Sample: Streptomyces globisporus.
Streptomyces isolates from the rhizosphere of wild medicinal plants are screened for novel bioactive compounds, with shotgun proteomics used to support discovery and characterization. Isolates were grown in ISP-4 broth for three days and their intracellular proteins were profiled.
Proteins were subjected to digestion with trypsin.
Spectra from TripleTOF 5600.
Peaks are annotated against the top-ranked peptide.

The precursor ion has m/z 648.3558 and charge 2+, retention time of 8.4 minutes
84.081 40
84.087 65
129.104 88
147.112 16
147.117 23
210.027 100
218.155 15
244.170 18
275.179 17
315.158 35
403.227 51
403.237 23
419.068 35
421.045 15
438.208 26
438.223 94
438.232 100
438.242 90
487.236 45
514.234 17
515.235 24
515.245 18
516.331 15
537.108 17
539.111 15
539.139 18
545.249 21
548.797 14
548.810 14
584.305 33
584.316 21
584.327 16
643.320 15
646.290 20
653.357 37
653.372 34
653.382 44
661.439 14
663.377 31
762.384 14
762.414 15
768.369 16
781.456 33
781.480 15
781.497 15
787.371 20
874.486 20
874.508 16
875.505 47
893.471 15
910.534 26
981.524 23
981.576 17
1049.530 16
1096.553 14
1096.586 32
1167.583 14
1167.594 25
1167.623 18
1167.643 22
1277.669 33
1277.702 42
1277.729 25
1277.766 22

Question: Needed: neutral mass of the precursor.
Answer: That works out to 1294.697 Da: (m/z − 1.00728) × 2.

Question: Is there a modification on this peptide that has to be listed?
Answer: No.

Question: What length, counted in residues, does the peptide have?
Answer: 13 amino acid residues.

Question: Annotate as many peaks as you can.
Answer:
ion	m/z
y1	147.112
y5	403.227
y7	653.372
y8	781.456
y11	1096.586
y11^2	548.797
y12	1167.623
y12^2	584.305
b5	515.245
b8	893.471
b7-18	762.384
b8-18^2	438.242
imm(K-17)	84.081

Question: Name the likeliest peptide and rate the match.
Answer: KADAEKHIAGGAK, probability 0.99